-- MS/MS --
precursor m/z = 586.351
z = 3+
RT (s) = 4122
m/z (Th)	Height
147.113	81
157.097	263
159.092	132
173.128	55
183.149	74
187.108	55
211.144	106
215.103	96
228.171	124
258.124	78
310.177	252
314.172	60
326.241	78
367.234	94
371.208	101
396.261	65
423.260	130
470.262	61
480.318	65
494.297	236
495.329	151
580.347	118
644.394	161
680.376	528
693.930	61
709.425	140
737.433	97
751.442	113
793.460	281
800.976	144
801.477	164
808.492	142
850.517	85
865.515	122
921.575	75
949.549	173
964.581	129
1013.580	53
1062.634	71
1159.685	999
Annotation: 147.113 (y1); 310.177 (y2); 423.260 (y3); 494.297 (y4); 680.376 (y5); 793.460 (y6); 949.549 (y8); 1062.634 (y9); 1159.685 (y10); 580.347 (y10++); 644.394 (y11++); 693.930 (y12++); 751.442 (y13++); 800.976 (y14++); 850.517 (y15++); 157.097 (b2); 470.262 (b5); 808.492 (b8); 865.515 (b9); 964.581 (b10); 228.171 (a3); 183.149 (PL-CO internal); 187.108 (VD-CO internal); 211.144 (PL internal); 215.103 (VD internal); 258.124 (WA internal); 314.172 (VVD internal); 367.234 (PLGV internal); 371.208 (IWA internal); 396.261 (KPLG internal); 480.318 (PLGVI internal); 159.092 (imm(W)); 801.477 (y14++ M+1)
First choice: GVVDVKPLGVIWALYK (0.99)
Calculated monoisotopic mass: 1756.0287 Da | Cleavages seen: 15 of 15 | Order not shown by the fragments: none

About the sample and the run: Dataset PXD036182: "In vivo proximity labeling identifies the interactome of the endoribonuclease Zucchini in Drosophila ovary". Sampled organism(s): Drosophila melanogaster. Sample details: material: ovary; genotype: transgenic Zucchini-TurboID; treatment: bait: Zucchini-TurboID; extract: streptavidin-enriched biotinylated peptides. Proteins were subjected to digestion with trypsin. Instrument = Orbitrap Eclipse; fragmentation = HCD.